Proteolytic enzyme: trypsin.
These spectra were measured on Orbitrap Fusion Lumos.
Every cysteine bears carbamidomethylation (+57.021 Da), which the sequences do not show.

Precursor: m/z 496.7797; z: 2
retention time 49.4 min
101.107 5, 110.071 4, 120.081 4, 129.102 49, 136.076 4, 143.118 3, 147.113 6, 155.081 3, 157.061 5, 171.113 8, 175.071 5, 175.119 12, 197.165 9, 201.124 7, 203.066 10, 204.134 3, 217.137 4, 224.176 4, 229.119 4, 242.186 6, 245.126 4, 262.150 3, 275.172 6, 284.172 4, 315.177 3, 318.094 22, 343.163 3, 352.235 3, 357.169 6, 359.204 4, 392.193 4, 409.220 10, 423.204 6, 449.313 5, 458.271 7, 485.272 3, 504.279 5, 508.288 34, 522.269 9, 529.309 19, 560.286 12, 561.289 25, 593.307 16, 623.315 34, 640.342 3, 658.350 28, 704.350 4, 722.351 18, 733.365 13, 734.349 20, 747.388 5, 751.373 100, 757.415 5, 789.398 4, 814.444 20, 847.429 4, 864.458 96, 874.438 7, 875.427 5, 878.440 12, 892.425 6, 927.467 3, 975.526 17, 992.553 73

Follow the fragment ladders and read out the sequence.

The uncharged mass of the precursor at m/z 496.7797 (2+) is 991.545 Da.

Here is the y series, read from the C-terminus and starting from water plus a proton (19.018):
y1 175.119: +156.101 = R
y2 262.150: +87.031 = S
y3 409.220: +147.070 = F
y4 508.288: +99.068 = V
y5 623.315: +115.027 = D
y6 751.373: +128.058 = Q
y7 864.458: +113.085 = L/I
Delta mass, final y ion to intact peptide (MH+): 128.09 = K

b-ion ladder, read starting at the N-terminus, from a single proton (1.007):
b2 242.186: +241.179 = a gap that fits K + L/I (order open)
b4 485.272: +243.086 = a gap that fits D + Q, or E + N, or G + W (order open)

The peptide comes out as KLQDVFSR, calculated mass 991.545 Da. Note that the steps do not separate L from I.

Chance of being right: 99%
Peak assignments: 751.373: y6; 864.458: y7; 992.553: precursor; 623.315: y5; 508.288: y4; 734.349: y6-NH3; 733.365: y6-H2O; 175.119: y1; 409.220: y3; 242.186: b2; 101.107: a1; 224.176: b2-H2O; 392.193: y3-NH3; 245.126: y2-NH3; 120.081: imm(F); 847.429: y7-NH3; 485.272: b4; 352.235: b3-H2O; 343.163: internal QDV; 262.150: y2
Likely also present: LGVEAVTM(ox)R/2 at m/z 496.27, with 171.113: b2; 423.204: y3; 522.269: y4; 593.307: y5; 722.351: y6; 878.440: y8